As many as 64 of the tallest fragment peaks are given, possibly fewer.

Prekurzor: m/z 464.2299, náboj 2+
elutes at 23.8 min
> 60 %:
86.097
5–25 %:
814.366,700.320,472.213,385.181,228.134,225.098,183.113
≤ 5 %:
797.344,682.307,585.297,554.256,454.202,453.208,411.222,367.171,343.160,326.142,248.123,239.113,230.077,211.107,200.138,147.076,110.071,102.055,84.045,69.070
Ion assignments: 147.076 (y1), 248.123 (y2), 385.181 (y3), 472.213 (y4), 585.297 (y5), 700.320 (y6), 814.366 (y7), 228.134 (b2), 343.160 (b3), 367.171 (y3-H2O), 454.202 (y4-H2O), 682.307 (y6-H2O), 797.344 (y7-NH3), 211.107 (b2-NH3), 200.138 (a2), 225.098 (SH internal), 230.077 (ND internal), 239.113 (HT internal), 326.142 (SHT internal), 453.208 (DISH internal), 84.045 (imm. Q-NH3), 86.097 (imm. L/I), 110.071 (imm. H)
Leading candidate: INDISHTQ 99%
Chemical formula: C38H62N12O15; Calculated mass: 926.4458 Da; Precursor error: -0.6 ppm; Bond coverage: 7 of 7; Taxon: Homo sapiens; Precursor neutral mass: 926.445 Da

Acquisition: Derived from Homo sapiens. Experimental condition: strain: K562; treatment: none (nuclear proteome); extract: nuclear extract, FASP digest; method: label-free, UPS2 spike-in. The data were collected using HCD fragmentation.